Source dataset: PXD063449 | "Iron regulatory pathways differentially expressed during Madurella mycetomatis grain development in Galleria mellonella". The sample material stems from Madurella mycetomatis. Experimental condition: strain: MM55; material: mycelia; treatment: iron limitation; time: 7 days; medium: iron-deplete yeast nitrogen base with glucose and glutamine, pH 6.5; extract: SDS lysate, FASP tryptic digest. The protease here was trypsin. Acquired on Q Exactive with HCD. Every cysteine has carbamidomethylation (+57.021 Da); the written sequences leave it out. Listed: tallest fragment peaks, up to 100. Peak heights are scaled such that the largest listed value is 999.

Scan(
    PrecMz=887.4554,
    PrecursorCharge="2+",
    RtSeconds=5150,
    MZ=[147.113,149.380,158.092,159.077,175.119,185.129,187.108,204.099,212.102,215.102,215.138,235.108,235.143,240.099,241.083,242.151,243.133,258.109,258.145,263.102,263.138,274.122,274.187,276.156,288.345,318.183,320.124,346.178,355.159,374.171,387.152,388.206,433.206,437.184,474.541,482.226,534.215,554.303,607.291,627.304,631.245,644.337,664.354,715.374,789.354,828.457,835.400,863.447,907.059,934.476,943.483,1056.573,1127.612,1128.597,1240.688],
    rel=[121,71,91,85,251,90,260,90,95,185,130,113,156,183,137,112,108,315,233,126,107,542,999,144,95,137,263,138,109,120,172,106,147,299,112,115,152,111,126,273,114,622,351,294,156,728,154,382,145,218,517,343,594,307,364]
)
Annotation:
175.12 → y1
274.19 → y2
644.34 → y6
715.37 → y7
828.46 → y8
943.48 → y9
1056.57 → y10
1127.61 → y11
1240.69 → y12
215.10 → b2
387.15 → b4
534.22 → b5
158.09 → y1-NH3
627.30 → y6-NH3
187.11 → a2
159.08 → internal GT
185.13 → internal LA
318.18 → internal GFL
320.12 → internal DGF
433.21 → internal DGFL
Best match: DVDGFLALDLAPGTDVR [secure]
Mods: none | Formula: C78H124N20O27 | Calculated monoisotopic mass: 1772.8945 Da | Mass error: +1.0 ppm | Explained intensity: 53% | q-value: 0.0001 | Species: Madurella mycetomatis | Order not fixed by the main ion series: D1-V2, D3-G4, P12-D15